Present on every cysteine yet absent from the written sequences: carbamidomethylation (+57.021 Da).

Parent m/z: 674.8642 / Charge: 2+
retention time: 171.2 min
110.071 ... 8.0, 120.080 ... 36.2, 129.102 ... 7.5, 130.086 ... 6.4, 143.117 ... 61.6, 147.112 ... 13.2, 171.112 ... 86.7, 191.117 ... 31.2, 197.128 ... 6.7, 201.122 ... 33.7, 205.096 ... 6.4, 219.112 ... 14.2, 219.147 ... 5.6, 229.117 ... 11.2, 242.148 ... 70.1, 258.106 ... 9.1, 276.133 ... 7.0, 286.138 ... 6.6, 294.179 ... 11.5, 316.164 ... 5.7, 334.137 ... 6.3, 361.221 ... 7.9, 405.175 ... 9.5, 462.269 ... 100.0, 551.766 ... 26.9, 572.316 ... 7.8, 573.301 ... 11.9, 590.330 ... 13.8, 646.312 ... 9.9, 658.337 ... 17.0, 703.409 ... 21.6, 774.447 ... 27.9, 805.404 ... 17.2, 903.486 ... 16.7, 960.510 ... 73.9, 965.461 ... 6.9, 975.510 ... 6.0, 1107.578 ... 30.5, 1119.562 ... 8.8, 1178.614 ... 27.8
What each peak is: 120.080 = imm F, 129.102 = y1-H2O, 130.086 = y1-NH3, 143.117 = a2, 147.112 = y1, 171.112 = b2, 191.117 = internal AF-CO, 205.096 = internal FG, 219.112 = internal AF, 242.148 = b3, 258.106 = internal GEA, 276.133 = internal AFG, 294.179 = y2, 316.164 = internal PAF, 334.137 = internal FGE, 405.175 = internal AFGE, 462.269 = y4, 573.301 = y5-NH3, 590.330 = y5, 646.312 = b7, 703.409 = y6, 774.447 = y7, 903.486 = y8, 960.510 = y9, 1107.578 = y10, 1178.614 = y11
Candidate: AVAFGEALQPAFK (almost certain)
Elemental formula: C64H97N15O17
Backbone bonds with an ion: 10 of 12
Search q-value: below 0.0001

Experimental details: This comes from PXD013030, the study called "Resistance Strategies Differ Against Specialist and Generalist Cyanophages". Conditions of this sample: organism: Synechococcus; treatment: cyanophage infection. Peptides were generated by digestion with trypsin. Fragmentation: HCD; instrument: Q Exactive.